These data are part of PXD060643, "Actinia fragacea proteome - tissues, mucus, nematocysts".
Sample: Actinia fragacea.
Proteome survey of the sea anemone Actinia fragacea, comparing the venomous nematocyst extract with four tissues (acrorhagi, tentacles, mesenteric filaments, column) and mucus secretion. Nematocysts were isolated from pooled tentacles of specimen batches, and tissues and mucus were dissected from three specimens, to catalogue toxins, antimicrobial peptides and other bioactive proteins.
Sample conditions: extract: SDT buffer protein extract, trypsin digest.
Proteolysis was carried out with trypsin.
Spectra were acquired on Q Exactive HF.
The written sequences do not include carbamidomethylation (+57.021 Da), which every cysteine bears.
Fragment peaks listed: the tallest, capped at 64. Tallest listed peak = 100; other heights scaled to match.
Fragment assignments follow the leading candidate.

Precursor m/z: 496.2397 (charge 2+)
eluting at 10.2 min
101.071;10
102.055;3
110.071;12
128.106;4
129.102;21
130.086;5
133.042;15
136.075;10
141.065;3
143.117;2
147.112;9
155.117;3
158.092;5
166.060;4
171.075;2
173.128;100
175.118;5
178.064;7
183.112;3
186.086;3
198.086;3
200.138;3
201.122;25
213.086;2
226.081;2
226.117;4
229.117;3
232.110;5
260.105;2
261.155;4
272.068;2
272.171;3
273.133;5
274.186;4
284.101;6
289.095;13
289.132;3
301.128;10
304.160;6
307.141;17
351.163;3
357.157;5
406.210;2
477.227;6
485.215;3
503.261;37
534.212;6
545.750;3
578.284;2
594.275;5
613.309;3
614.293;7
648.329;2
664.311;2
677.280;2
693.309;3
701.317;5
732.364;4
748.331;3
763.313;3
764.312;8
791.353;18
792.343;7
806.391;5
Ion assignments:
* 147.112 = y1
* 307.141 = y2
* 406.210 = y3
* 503.261 = y4
* 791.353 = y6
* 201.122 = b2
* 129.102 = y1-H2O
* 130.086 = y1-NH3
* 289.132 = y2-H2O
* 614.293 = y5-NH3
* 183.112 = b2-H2O
* 173.128 = a2
* 226.117 = int(QP)
* 232.110 = int(VC-CO)
* 260.105 = int(VC)
* 289.095 = int(CQ)
* 357.157 = int(PVC)
* 485.215 = int(VCQP)
* 101.071 = Q immonium
* 133.042 = C(cam) immonium
Potential peptides:
- TVCQPVCK (prob. 99%)
Mods: only the fixed ones | Theoretical neutral mass: 990.4627 Da | Precursor error: +2.2 ppm | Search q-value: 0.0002 | Source protein: Uncharacterized protein LOC116294908 (LOC116294908, A0A6P8I0Q2) | Peptide ends: one end was not made by the enzyme